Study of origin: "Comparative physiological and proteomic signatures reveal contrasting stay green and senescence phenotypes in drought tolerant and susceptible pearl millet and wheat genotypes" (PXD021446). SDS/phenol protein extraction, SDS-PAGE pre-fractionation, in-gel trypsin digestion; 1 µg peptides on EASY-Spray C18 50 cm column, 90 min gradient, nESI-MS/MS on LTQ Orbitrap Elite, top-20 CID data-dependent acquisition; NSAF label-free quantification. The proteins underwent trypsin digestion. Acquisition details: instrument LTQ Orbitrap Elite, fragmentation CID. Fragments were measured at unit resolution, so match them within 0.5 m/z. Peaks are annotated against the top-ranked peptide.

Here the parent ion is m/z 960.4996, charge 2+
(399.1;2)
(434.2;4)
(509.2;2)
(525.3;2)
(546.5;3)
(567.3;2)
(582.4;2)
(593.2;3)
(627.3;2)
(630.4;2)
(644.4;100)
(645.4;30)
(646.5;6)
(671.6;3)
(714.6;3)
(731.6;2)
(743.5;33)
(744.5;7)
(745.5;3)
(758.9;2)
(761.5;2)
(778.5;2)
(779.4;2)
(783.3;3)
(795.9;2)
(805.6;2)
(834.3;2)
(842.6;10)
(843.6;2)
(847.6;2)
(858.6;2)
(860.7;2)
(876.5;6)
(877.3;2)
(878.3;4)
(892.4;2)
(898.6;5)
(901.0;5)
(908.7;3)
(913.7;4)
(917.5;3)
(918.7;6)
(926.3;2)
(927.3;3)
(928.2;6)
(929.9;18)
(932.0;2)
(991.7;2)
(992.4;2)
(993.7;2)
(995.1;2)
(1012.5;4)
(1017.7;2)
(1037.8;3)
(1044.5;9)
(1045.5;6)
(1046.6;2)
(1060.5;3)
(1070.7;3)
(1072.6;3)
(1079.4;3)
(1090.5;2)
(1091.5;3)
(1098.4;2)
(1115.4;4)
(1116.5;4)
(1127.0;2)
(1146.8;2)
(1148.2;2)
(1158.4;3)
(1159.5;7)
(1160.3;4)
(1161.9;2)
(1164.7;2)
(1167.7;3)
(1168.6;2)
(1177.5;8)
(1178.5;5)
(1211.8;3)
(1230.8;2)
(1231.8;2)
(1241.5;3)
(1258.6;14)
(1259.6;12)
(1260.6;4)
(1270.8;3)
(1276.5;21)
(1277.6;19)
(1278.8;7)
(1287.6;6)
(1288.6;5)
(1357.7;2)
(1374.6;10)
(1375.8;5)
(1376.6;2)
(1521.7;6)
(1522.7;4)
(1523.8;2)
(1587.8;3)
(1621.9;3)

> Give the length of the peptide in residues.
Residue count: 18.

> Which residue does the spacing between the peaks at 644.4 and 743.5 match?
Subtraction gives 99.1, which matches the residue mass of valine (V) (99.1).

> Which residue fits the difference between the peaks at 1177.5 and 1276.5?
That is a gap of 99.0, so it matches valine (V) (residue mass 99.1).

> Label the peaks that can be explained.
[(434.2, "y4"), (644.4, "y6 +PL"), (743.5, "y7 +V"), (842.6, "y8 +V"), (1044.5, "y10 +DS"), (1287.6, "y13 +GDA"), (1374.6, "y14 +S"), (1521.7, "y15 +F"), (546.5, "b4"), (876.5, "b8"), (1177.5, "b11 +DSV"), (1276.5, "b12 +V"), (1587.8, "b15 +PLT"), (627.3, "y6-NH3"), (1060.5, "b10-H2O"), (1159.5, "b11-H2O"), (1258.6, "b12-H2O"), (645.4, "y6 iso1"), (744.5, "y7 iso1"), (843.6, "y8 iso1"), (877.3, "b8 iso1"), (1045.5, "y10 iso1"), (1160.3, "b11-H2O iso1"), (1178.5, "b11 iso1"), (1259.6, "b12-H2O iso1"), (1277.6, "b12 iso1"), (1288.6, "y13 iso1"), (1522.7, "y15 iso1")]

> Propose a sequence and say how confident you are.
#1 IWVFSGDADSVVPLTGTR - 99%

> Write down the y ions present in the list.
y4, y6, y7, y8, y10, y13, y14 and y15.